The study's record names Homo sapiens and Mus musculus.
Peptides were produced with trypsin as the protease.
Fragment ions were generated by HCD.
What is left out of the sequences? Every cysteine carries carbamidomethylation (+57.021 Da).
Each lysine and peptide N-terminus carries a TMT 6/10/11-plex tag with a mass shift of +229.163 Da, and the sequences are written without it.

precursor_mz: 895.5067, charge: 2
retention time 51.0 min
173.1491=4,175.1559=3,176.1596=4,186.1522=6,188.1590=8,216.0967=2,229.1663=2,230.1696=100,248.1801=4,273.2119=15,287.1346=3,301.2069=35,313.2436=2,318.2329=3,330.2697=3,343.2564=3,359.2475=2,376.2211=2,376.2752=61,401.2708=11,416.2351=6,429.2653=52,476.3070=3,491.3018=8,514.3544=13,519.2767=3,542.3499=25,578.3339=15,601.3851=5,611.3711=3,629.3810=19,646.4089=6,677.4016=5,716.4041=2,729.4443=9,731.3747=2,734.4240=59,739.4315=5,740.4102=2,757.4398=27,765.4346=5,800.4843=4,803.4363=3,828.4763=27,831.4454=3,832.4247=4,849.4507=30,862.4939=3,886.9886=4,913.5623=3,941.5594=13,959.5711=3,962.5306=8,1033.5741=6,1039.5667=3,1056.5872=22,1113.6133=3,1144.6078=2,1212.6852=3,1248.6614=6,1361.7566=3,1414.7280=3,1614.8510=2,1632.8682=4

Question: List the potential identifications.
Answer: AQLSQALN(deam)GVSDK (confidence 0.99)

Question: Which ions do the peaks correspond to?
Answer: tag ion 230.1696 | y1 376.2752 | y5 734.4240 | b2 429.2653 | b1 301.2069 | y6 849.4507 | b5 757.4398 | b6 828.4763 | b3 542.3499 | b8 1056.5872 | b4 629.3810 | y3 578.3339 | a1 273.2119 | a3 514.3544 | b7 941.5594 | a2 401.2708 | a5 729.4443 | y2 491.3018 | y7 962.5306 | y10 1248.6614 | y8 1033.5741 | b5-H2O 739.4315 | y4 677.4016 | a4 601.3851 | a6 800.4843 | prec-NH3(2+) 886.9886 | y6-NH3 832.4247 | y6-H2O 831.4454 | b12 1414.7280 | b9 1113.6133 | a7 913.5623 | b4-H2O 611.3711 | b10 1212.6852 | y11 1361.7566 | internal SQA 287.1346 | b8-NH3 1039.5667 | y9-NH3 1144.6078 | internal SQ 216.0967 | y1-NH3 359.2475 | b5-NH3 740.4102

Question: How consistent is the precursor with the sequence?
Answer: The calculated m/z is 895.5066, so the error is +0.1 ppm.

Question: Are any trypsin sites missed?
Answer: No, none.

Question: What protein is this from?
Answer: Tripartite motif-containing protein 67 (TRIM67, Q6ZTA4, Homo sapiens), residues 349 to 361; it is shared, with other genes numbering 1.

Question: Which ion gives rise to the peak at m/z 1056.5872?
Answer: mz=1056.5872; ion=b8; description=the first 8 residues (AQLSQALN), charge 1+